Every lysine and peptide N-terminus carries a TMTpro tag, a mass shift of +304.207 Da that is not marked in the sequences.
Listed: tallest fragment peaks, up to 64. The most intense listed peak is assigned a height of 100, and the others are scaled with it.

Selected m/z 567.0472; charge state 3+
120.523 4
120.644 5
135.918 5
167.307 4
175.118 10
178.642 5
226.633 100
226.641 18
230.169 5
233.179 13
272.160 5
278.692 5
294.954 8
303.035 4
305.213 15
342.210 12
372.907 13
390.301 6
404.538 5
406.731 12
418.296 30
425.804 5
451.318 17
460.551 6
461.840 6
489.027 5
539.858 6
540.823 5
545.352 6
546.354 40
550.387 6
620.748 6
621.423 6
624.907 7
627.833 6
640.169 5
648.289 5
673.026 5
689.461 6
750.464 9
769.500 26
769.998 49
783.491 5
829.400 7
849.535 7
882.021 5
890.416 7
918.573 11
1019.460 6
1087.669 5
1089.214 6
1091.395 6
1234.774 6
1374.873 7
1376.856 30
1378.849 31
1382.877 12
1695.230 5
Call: LKVEAVK
Conf.: highly likely
Modifications: only the fixed ones; Explained intensity: 17%; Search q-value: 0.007; From protein: Titin (Ttn, A2ASS6); Protein positions: 2708-2714; Protein's organism: Mus musculus; Precursor neutral mass: 1698.120 Da
Fragment matches:
120.523 4 = ?
120.644 5 = ?
135.918 5 = ?
167.307 4 = ?
175.118 10 = ?
178.642 5 = ?
226.633 100 = ?
226.641 18 = ?
230.169 5 = ?
233.179 13 = ?
272.160 5 = ?
278.692 5 = ?
294.954 8 = ?
303.035 4 = ?
305.213 15 = intact tag
342.210 12 = ?
372.907 13 = ?
390.301 6 = a1+
404.538 5 = ?
406.731 12 = ?
418.296 30 = b1+
425.804 5 = b2++
451.318 17 = y1+
460.551 6 = ?
461.840 6 = ?
489.027 5 = ?
539.858 6 = b4++
540.823 5 = ?
545.352 6 = ?
546.354 40 = ?
550.387 6 = y2+
620.748 6 = ?
621.423 6 = y3+
624.907 7 = b6++
627.833 6 = ?
640.169 5 = ?
648.289 5 = ?
673.026 5 = ?
689.461 6 = ?
750.464 9 = y4+
769.500 26 = ?
769.998 49 = ?
783.491 5 = ?
829.400 7 = ?
849.535 7 = y5+
882.021 5 = ?
890.416 7 = ?
918.573 11 = ?
1019.460 6 = ?
1087.669 5 = ?
1089.214 6 = ?
1091.395 6 = ?
1234.774 6 = ?
1374.873 7 = ?
1376.856 30 = ?
1378.849 31 = ?
1382.877 12 = ?
1695.230 5 = ?

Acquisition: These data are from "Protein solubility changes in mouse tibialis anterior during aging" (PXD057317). Sample species: Mus musculus. Experimental condition: material: tibialis anterior muscle; fraction: 30. The digestion used trypsin. Acquired on Orbitrap Exploris 480 with HCD.